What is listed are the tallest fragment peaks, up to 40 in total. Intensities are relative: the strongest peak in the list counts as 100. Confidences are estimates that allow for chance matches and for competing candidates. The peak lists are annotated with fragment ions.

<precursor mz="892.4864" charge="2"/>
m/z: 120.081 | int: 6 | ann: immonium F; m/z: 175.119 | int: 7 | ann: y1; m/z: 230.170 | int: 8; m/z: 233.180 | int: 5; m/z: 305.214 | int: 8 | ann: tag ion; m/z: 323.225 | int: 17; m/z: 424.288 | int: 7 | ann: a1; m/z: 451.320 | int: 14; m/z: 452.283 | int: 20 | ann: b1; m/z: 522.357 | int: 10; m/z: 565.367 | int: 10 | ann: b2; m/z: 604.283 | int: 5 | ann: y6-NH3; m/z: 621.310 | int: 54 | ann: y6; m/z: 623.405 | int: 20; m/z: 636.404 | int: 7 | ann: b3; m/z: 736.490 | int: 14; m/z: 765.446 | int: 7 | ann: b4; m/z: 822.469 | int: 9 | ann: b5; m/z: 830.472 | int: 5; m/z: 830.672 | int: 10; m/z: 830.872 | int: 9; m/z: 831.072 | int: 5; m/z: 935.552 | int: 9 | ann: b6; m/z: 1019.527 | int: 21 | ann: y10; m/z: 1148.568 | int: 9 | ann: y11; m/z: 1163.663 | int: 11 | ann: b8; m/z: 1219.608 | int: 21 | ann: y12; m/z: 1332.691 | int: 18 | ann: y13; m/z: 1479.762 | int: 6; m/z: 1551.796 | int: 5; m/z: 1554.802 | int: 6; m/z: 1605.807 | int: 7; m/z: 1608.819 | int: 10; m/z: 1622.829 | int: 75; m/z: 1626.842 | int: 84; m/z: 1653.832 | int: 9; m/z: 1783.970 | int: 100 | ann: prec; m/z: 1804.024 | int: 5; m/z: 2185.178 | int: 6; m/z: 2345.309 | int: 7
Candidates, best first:
  (+304.21)-FIAEGIIDQGGGFR | 99%
Mods: a TMTpro tag on the N-terminus
Calculated monoisotopic mass: 1782.9589 Da
Matched intensity: 50%
Bonds covered: 8 of 13
Observed mass: 1782.958 Da
Order not shown by the fragments: I7-D8, Q9-F13

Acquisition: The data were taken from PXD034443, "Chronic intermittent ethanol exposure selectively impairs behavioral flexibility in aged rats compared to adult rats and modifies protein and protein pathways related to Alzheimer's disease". The sample comes from Rattus norvegicus. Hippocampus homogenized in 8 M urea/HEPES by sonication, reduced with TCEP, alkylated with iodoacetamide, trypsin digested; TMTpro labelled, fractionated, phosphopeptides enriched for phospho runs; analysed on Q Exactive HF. Sample details: material: hippocampus; time: aged (70 weeks old at start); tmt mix: ethanol gavage and water gavage rats; fraction: 6. Proteins were proteolysed with trypsin. Spectra from Q Exactive HF.